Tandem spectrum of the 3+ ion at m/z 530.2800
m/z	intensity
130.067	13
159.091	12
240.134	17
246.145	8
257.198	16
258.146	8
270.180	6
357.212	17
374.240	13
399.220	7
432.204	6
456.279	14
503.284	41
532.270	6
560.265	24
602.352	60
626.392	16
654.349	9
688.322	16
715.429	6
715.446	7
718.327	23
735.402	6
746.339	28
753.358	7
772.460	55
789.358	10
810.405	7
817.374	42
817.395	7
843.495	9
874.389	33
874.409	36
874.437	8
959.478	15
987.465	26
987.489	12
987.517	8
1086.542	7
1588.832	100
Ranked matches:
#1 M[Oxidation]QRQWAGLVEKVQ, probability 0.99
Modified residues: oxidation on M1; Calculated mass: 1587.8191 Da; Error: -0.6 ppm; Share of listed intensity explained: 70%; Bond coverage: 9 of 12; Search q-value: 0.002; Species: Homo sapiens; Precursor neutral mass: 1587.818 Da; Residues whose order the peaks leave open: M1-R3, V12-Q13
Ions assigned: precursor at 1588.83; y5 at 602.35; y7 at 772.46; b6 at 817.37; y4 at 503.28; b7 at 874.39; b5 at 746.34; b4 at 560.27; y3-17 at 357.21; int(EK-18) at 240.13; int(VEKV) at 456.28; y3 at 374.24; b8 at 987.49; W immonium at 159.09; y8 at 843.50; y2 at 246.15; int(EK) at 258.15; b7-64 at 810.41; b9 at 1086.54; y6 at 715.43; a4 at 532.27; b3 at 432.20; int(GLV) at 270.18

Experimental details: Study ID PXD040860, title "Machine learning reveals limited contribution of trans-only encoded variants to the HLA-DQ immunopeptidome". The specimen is from Homo sapiens. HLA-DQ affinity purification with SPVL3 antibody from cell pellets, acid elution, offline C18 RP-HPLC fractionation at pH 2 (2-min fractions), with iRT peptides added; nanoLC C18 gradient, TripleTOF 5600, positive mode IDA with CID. Sample conditions: run type: fraction series; strain: IHW09090; material: HLA-homozygous B lymphoblastoid cells; medium: RPMI with 15% fetal bovine serum and sodium pyruvate; extract: HLA-DQ-bound peptides (SPVL3 antibody affinity eluate); fraction: RP-HPLC fraction 21. No enzymatic digestion preceded the measurement of these peptides. The mass spectrometer was TripleTOF 5600.